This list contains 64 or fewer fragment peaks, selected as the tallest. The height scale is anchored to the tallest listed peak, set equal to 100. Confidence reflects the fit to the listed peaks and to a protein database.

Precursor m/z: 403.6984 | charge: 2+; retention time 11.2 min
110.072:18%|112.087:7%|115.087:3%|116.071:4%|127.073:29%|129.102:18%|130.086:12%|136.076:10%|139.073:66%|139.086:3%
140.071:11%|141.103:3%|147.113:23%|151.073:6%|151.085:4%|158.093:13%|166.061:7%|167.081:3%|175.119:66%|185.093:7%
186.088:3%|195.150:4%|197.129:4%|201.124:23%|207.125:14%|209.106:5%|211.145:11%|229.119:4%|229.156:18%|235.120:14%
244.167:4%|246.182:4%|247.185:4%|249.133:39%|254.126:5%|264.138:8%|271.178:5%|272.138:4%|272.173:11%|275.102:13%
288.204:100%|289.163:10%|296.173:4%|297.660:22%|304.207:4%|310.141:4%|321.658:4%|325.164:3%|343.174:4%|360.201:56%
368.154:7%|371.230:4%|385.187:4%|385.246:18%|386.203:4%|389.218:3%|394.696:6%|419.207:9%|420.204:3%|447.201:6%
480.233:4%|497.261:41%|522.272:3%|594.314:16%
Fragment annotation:
| m/z | ion |
|---|---|
| 110.07 | imm H |
| 112.09 | imm R-17 |
| 158.09 | y1-17 |
| 175.12 | y1 |
| 185.09 | a2 |
| 249.13 | y4^2 |
| 272.14 | y2-17 |
| 289.16 | y2 |
| 297.66 | y5^2 |
| 310.14 | b3 |
| 343.17 | y3-17 |
| 360.20 | y3 |
| 394.70 | precursor-18^2 |
| 419.21 | a4 |
| 420.20 | int PHAN |
| 447.20 | b4 |
| 480.23 | y4-17 |
| 497.26 | y4 |
| 594.31 | y5 |
Rank 1: [Gln->pyro-Glu]-QTPHANR, probability 0.98
PTMs: cyclisation to pyroglutamate on the N-terminus
Formula: C33H51N13O11
Mass error: -1.1 ppm
Measured neutral mass: 805.382 Da

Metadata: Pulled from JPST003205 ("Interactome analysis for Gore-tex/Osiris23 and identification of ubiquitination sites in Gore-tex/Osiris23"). This sample is of Drosophila melanogaster origin. S2 cells transfected with HA- or Flag-tagged Gox; RIPA lysis; immunoprecipitation with antibody magnetic beads; digestion; nanoLC C18 with LTQ-Orbitrap Velos Pro (CID, experiment 1) or Orbitrap Eclipse with Aurora column (HCD, experiments 2-3), data-dependent. Cleavage enzyme: trypsin.